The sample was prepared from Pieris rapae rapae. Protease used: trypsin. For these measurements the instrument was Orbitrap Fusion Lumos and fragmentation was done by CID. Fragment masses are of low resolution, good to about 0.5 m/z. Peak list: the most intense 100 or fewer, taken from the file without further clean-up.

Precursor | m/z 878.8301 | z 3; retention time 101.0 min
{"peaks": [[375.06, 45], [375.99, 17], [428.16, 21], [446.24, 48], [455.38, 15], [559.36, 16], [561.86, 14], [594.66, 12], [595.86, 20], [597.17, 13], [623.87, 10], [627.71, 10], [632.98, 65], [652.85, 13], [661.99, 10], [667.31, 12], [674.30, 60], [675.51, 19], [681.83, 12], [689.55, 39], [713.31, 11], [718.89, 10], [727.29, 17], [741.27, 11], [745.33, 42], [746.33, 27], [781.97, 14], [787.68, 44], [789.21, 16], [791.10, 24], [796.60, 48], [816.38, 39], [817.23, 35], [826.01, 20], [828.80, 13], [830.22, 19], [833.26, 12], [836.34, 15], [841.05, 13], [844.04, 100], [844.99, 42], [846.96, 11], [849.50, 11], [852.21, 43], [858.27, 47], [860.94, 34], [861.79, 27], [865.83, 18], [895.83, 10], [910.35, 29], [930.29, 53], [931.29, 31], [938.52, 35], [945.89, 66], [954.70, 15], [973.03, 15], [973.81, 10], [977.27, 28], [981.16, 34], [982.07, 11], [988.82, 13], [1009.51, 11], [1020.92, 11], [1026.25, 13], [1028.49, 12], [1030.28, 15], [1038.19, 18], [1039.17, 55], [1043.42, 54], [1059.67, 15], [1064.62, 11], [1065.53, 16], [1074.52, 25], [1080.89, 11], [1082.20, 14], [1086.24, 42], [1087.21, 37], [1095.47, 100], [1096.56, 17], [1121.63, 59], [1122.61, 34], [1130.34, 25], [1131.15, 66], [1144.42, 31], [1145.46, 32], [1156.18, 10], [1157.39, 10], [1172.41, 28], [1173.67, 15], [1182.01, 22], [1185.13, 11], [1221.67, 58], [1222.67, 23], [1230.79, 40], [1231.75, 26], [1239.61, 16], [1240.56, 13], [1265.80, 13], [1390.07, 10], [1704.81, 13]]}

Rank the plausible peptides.
  LAAAKPALDAAEAALLTINAADIATVR, 99%

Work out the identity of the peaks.
375.06 y3; 428.16 y4-H2O; 446.24 y4; 455.38 b5; 559.36 y5; 561.86 b12++; 597.17 b13++; 623.87 b14-H2O++; 632.98 b14++; 674.30 y6; 689.55 b15++; 727.29 y7-H2O; 745.33 y7; 796.60 b17++; 816.38 y8; 844.04 b18-H2O++; 910.35 b19++; 930.29 y9; 931.29 y9 13C; 945.89 b20++; 981.16 b21++; 1043.42 y10; 1086.24 b23-H2O++; 1095.47 b23++; 1144.42 y11; 1230.79 b26++; 1239.61 y12-H2O; 1240.56 y12-H2O 13C; 1704.81 b18

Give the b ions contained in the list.
b5, b12, b13, b14, b15, b17, b18, b19, b20, b21, b23 and b26.